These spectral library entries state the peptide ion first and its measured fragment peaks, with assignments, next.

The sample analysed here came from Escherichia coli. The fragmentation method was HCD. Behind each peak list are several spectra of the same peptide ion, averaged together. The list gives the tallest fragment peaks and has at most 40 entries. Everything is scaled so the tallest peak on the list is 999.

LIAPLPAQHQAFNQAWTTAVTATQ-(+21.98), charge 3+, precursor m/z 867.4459
183.1497 <280>
199.1810 <999> a2
214.1190 <71>
227.1759 <799> b2
230.1141 <84>
242.1505 <145>
248.1248 <341>
297.1563 <93> int PAQ
298.2130 <182> b3
442.1914 <131> y4
562.2740 <79> int PAQHQ
633.3109 <72> int PAQHQA
652.3316 <83>
713.3444 <118> y7
787.8578 <72>
814.3926 <286> y8
837.3935 <69>
878.9170 <82>
892.9283 <70>
893.4333 <83>
894.4236 <67>
928.4526 <85>
942.4617 <68>
1000.4723 <370> y9
1019.5005 <105>
1022.4825 <72>
1028.5070 <85>
1038.4878 <145> y19-NH3²⁺
1046.9965 <401> y19²⁺
1071.5103 <219> y10
1121.5399 <71>
1143.5538 <72> y21-NH3²⁺
1152.0657 <217> y21²⁺
1179.0745 <79> y22-NH3²⁺
1187.5835 <185> y22²⁺
1199.5695 <75> y11
1313.6122 <92> y12
1460.6809 <79> y13
1531.7201 <116> y14
1659.7787 <75> y15
Confidence: almost certain, 99%

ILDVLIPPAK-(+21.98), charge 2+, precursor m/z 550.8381
101.0711 <109>
110.0714 <442>
120.0810 <999>
129.1026 <189>
130.0865 <164>
136.0760 <385>
143.1182 <116>
147.1133 <217>
158.0928 <107>
175.1194 <555>
187.1445 <588>
199.1809 <547> a2
201.1235 <134>
215.1389 <111>
219.1496 <103>
233.1653 <394>
261.1605 <129>
272.1730 <245>
296.1978 <230>
324.1922 <140> b3-H2O
342.2032 <193> b3
409.2820 <120>
434.2403 <225> y4
437.2741 <422>
561.3365 <150>
562.3381 <160>
631.3795 <184>
660.4056 <250> y6
661.4228 <165>
689.4212 <269>
690.3831 <119>
691.3892 <151>
746.4052 <284>
759.4754 <337> y7
837.4357 <147>
838.4502 <409>
859.4910 <200>
874.5020 <844> y8
926.5739 <207>
987.5844 <558> y9
Confidence: almost certain, 99%

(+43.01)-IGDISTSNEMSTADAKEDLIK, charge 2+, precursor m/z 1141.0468
129.1021 <620> a1
130.0862 <135> y1-NH3
147.1126 <288> y1
157.0969 <559> b1
201.1235 <122> int IS
214.1194 <53> b2
258.1460 <87> int KE
260.1963 <150> y2
286.1391 <466> int GDI
329.1452 <999> b3
355.1607 <151> int KED-H2O
371.2286 <84>
373.1713 <102> int KED
373.2798 <108> y3
414.2346 <235> a4
442.2282 <430> b4
456.2090 <66>
486.2570 <100> int KEDL
488.3083 <152> y4
599.3420 <97> y5-H2O
617.3481 <126> y5
699.3314 <47> b7-H2O
745.4452 <123> y6
787.3215 <47>
816.4803 <335> y7
826.3976 <62> y15²⁺
920.4367 <143> y17²⁺
931.5080 <176> y8
976.9815 <102> y18²⁺
1002.5439 <214> y9
1054.9795 <58>
1063.0029 <145> y20²⁺
1103.5935 <176> y10
1119.5436 <198>
1133.0437 <92>
1190.6213 <422> y11
1321.6639 <293> y12
1450.7203 <111> y13
1652.7836 <107>
Confidence: almost certain, 99%